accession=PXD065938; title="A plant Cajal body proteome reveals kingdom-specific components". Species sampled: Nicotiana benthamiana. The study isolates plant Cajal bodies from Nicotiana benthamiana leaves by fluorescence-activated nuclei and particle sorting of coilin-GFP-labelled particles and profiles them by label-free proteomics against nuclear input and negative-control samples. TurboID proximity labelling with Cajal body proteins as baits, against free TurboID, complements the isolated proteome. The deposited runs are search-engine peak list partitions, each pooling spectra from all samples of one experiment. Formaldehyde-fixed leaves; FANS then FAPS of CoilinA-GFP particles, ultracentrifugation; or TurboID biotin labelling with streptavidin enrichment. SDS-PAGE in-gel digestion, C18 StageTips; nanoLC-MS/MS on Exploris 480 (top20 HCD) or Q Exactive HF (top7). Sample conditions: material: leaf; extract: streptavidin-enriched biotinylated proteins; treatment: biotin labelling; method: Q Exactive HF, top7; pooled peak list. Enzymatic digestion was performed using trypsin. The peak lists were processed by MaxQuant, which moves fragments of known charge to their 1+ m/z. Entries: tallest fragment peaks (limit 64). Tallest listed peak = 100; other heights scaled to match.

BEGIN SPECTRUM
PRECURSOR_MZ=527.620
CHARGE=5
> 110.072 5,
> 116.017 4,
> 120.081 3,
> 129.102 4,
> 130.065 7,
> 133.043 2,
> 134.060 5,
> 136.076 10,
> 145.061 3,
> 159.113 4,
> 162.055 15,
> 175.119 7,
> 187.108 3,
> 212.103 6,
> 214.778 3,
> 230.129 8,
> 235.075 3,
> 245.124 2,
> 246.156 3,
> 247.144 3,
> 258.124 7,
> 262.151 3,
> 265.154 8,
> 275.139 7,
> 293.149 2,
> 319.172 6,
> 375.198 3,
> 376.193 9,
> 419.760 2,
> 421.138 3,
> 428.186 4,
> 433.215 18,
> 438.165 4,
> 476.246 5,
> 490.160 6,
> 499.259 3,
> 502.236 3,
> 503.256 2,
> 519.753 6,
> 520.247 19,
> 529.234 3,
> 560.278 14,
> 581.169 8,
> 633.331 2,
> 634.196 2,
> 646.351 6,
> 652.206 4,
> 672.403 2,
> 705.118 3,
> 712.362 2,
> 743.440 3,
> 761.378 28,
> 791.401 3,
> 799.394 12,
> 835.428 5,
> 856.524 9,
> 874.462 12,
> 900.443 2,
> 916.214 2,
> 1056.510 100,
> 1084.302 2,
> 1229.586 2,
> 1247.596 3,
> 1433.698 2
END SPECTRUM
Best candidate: unassigned
Neutral mass: 2633.064 Da